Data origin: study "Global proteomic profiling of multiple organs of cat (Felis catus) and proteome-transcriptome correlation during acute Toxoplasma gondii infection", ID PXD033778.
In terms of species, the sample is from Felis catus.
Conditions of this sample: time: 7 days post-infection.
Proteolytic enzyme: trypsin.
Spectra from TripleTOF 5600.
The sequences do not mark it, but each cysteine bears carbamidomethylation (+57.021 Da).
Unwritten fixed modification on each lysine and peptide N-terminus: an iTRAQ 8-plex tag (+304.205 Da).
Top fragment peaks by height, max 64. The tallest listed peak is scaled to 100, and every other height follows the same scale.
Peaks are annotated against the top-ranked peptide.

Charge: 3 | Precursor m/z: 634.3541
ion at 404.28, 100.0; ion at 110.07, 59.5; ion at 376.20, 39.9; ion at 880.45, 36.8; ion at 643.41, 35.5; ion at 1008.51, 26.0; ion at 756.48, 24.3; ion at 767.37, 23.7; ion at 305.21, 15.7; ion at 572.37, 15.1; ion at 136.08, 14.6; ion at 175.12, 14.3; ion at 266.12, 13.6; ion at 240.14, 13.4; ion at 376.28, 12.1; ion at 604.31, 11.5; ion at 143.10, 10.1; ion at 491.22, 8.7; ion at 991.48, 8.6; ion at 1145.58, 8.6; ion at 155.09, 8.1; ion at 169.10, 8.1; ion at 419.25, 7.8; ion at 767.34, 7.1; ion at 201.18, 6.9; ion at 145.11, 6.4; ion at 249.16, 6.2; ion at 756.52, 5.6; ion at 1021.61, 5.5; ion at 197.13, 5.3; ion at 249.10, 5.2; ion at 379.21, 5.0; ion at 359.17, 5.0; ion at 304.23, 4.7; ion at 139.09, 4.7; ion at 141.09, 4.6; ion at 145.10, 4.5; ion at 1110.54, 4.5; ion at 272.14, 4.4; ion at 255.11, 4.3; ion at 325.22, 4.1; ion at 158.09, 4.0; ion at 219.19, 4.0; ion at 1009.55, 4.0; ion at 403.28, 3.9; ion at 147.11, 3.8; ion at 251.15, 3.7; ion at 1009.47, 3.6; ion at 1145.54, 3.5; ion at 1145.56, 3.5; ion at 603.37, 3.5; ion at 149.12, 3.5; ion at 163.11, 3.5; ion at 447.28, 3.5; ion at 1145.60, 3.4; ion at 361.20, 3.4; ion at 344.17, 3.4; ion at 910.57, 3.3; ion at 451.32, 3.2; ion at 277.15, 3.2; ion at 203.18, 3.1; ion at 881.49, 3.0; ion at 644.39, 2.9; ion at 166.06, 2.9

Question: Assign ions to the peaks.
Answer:
| m/z | ion |
|---|---|
| 175.12 | y1 +R |
| 376.20 | y3 +SN |
| 491.22 | y4 +D |
| 604.31 | y5 +L |
| 767.37 | y6 +Y |
| 880.45 | y7 +L |
| 1008.51 | y8 +Q |
| 1145.56 | y9 +H |
| 404.28 | b1 +V |
| 572.37 | b3 +PA |
| 643.41 | b4 +A |
| 756.48 | b5 +I |
| 447.28 | b6^2 +H |
| 1021.61 | b7 +Q |
| 158.09 | y1-NH3 |
| 272.14 | y2-NH3 |
| 359.17 | y3-NH3 |
| 991.48 | y8-NH3 |
| 376.28 | a1 |
| 169.10 | int(PA) |
| 240.14 | int(PAA) |
| 249.16 | int(LY-CO) |
| 266.12 | int(HQ) |
| 277.15 | int(LY) |
| 379.21 | int(IHQ) |
| 110.07 | imm(H) |
| 136.08 | imm(Y) |

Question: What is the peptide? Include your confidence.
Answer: VPAAIHQLYLDSNR (firm)